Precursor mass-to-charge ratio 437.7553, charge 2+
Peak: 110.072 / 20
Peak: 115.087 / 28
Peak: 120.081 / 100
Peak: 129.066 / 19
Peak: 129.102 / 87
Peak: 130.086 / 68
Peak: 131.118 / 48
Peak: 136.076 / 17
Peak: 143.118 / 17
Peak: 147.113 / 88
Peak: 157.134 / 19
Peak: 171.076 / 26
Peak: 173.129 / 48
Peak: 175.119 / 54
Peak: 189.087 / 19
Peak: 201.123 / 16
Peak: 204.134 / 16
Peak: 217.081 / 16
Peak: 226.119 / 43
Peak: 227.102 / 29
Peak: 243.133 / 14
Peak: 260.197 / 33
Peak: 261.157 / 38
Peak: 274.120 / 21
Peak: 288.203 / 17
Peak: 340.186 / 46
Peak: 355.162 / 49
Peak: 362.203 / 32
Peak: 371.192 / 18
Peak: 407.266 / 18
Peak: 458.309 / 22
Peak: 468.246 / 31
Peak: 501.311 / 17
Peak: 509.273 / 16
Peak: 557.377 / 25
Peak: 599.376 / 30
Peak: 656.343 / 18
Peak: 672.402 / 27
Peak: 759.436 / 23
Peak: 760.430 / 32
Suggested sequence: PQEIFIK
Confidence: low
Other contenders: PQEIFLK [low]
Neutral mass: 873.496 Da
Annotation, taking the likeliest candidate: {"y1+": 147.113, "y2+": 260.197, "y3+": 407.266, "b2+": 226.119, "b3+": 355.162, "b4+": 468.246, "y1-H2O+": 129.102, "y1-NH3+": 130.086, "y6-H2O+": 759.436, "y6-NH3+": 760.430, "QEI internal": 371.192, "F immonium": 120.081}

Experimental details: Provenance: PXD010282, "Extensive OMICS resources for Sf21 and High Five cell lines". The study's record names Spodoptera frugiperda and Trichoplusia ni. The sample: strain: Sf21; material: cells; extract: tryptic peptides, high pH reversed-phase prefractionated; method: MaxQuant Andromeda peak list, HCD FTMS. The peptides come from proteins digested with trypsin. Fragment m/z values are singly charged equivalents where a charge could be assigned, and as recorded otherwise.